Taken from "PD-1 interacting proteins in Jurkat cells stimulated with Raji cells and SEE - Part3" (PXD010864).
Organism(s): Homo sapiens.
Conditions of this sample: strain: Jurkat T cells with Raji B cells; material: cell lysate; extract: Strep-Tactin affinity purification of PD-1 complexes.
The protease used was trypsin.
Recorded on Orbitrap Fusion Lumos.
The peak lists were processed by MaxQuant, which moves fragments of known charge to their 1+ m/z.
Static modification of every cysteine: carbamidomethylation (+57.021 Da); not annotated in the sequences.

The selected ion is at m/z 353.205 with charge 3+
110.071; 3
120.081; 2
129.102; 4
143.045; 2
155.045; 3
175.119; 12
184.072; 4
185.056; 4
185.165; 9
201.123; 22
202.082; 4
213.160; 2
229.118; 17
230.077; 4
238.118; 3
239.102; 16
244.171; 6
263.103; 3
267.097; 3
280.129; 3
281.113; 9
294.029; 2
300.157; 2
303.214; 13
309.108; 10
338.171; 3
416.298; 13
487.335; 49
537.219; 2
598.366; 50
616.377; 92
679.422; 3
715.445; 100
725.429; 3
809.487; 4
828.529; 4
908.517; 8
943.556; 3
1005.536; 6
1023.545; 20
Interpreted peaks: 715.445 (y6); 616.377 (y5); 598.366 (y5-H2O); 487.335 (y4); 201.123 (int DL-CO); 229.118 (int DL); 416.298 (y3); 303.214 (y2); 175.119 (y1); 185.165 (int LV-CO); 244.171 (y4^2); 828.529 (y7); 230.077 (b2); 202.082 (a2); 943.556 (y8); 300.157 (int VEA); 213.160 (int LV)
Sequence: NDLVEALKR
Confidence: near certain, 99%
Also possible: none
PTMs: none
Formula: C45H80N14O15
Calculated mass: 1056.5928 Da
Protein match: F-actin-capping protein subunit beta (CAPZB, P47756)
Location: 260-268
Precursor neutral mass: 1056.593 Da